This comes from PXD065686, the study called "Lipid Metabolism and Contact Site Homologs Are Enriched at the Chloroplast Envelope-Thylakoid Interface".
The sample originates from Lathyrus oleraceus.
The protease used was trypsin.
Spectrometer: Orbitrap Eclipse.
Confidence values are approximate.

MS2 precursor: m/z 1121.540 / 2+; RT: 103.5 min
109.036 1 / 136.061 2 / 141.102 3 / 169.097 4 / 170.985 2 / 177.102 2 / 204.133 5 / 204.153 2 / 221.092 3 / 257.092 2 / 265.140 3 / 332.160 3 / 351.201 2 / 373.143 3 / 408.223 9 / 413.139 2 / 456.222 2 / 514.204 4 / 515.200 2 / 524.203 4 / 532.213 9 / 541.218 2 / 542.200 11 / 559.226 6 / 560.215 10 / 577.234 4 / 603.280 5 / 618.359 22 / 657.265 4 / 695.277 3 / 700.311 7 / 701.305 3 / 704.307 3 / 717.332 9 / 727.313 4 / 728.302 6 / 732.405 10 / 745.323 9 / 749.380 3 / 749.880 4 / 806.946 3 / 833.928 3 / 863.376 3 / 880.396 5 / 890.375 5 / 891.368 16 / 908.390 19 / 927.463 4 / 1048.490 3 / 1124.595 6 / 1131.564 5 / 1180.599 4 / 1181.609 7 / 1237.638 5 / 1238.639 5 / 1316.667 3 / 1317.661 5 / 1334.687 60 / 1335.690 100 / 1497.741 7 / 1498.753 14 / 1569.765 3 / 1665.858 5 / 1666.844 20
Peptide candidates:
1. GFGGSGNPAYPGGPFFNPLGFGK [90%]
Formula: C107H144N26O28; Calculated monoisotopic mass: 2241.0643 Da; Observed mass: 2241.065 Da; Order not fixed by the main ion series: G1-N7, P8-A9, G13-F16, P18-L19, G22-K23
Explained peaks: 141.102 [PA-28 internal], 169.097 [PA internal], 177.102 [a2], 204.133 [y2], 332.160 [PAY internal], 351.201 [y3], 408.223 [y4], 456.222 [PGGPF internal], 559.226 [b7-18], 560.215 [b7-17], 577.234 [b7], 618.359 [y6], 657.265 [b8-17], 717.332 [a9], 727.313 [b9-18], 728.302 [b9-17], 732.405 [y7], 745.323 [b9], 749.380 [y14^2], 749.880 [y14^2+i], 880.396 [a10], 890.375 [b10-18], 891.368 [b10-17], 908.390 [b10], 1180.599 [y11], 1237.638 [y12], 1238.639 [y12+i], 1317.661 [y13-17], 1334.687 [y13], 1497.741 [y14], 1665.858 [y16]